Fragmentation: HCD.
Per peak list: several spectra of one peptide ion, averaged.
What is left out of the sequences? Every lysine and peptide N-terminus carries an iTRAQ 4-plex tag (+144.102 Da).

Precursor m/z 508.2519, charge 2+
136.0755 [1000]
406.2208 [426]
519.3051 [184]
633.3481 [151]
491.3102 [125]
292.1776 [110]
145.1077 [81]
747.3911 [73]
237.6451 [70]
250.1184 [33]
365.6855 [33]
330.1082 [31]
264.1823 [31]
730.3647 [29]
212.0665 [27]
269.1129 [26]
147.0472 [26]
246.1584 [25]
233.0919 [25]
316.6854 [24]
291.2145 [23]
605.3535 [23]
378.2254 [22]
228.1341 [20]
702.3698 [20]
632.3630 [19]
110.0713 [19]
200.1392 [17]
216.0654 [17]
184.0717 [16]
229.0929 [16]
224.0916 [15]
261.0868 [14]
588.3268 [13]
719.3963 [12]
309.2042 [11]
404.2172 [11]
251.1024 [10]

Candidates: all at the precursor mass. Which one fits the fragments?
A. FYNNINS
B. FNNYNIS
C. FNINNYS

Answer C: FNINNYS. Matched b and y ion counts: 1 for A, 2 for B and 6 for C.

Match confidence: very strong, 99%
Annotated peaks:
269.11: y2
292.18: b1
406.22: b2
519.31: b3
633.35: b4
747.39: b5
251.10: y2-H2O
730.36: b5-NH3
264.18: a1
378.23: a2
491.31: a3
605.35: a4
719.40: a5
200.14: internal-NI-CO
228.13: internal-NI
229.09: internal-NN
136.08: imm(Y)
145.11: cleaved tag